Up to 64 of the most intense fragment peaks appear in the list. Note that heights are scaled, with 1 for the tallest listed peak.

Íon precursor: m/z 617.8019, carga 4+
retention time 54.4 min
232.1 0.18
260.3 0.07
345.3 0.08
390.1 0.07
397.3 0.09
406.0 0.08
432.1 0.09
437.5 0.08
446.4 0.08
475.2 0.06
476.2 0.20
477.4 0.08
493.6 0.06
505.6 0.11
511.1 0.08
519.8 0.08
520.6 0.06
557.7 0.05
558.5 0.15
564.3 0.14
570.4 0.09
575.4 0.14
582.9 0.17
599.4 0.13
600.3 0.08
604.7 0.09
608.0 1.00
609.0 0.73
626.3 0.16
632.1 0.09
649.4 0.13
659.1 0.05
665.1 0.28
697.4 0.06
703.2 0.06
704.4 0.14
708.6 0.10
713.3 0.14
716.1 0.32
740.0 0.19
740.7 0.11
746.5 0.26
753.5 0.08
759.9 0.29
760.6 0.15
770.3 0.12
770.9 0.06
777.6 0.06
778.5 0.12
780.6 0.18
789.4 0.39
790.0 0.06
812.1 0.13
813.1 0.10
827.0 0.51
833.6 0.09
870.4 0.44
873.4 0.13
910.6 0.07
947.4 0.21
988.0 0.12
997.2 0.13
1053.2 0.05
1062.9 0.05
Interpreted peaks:
mz,ion
608.0,y11^2
789.4,y14^2
716.1,y13^2
746.5,b19^3
947.4,b16^2
476.2,y4
232.1,y2
780.6,y20^3 or y14-H2O^2
704.4,y6
575.4,y5
997.2,b17^2
649.4,b5
873.4,b7-H2O
988.0,b17-H2O^2
778.5,b6
570.4,b9^2
833.6,b14^2
397.3,b7-H3PO4^2
345.3,y3
477.4,y4+i
519.8,b8^2
446.4,b7^2
910.6,y16^2
1062.9,b18^2
Best candidate: ERS(+79.97)PVELFTDPGEKVEVMLGR
P(correct): 0.99
Alternatives: none found
PTMs: phosphorylation on S3
Formula: C104H171N28O37PS
Monoisotopic mass: 2467.1818 Da
Precursor mass error: -1.3 ppm
Share of listed intensity explained: 44%
Species: Mus musculus

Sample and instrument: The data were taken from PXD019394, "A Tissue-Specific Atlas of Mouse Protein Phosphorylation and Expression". The sample is from Mus musculus. The peptides come from proteins digested with trypsin. Fragmentation: CID; instrument: LTQ Orbitrap. Expect fragment mass errors of up to 0.5 m/z.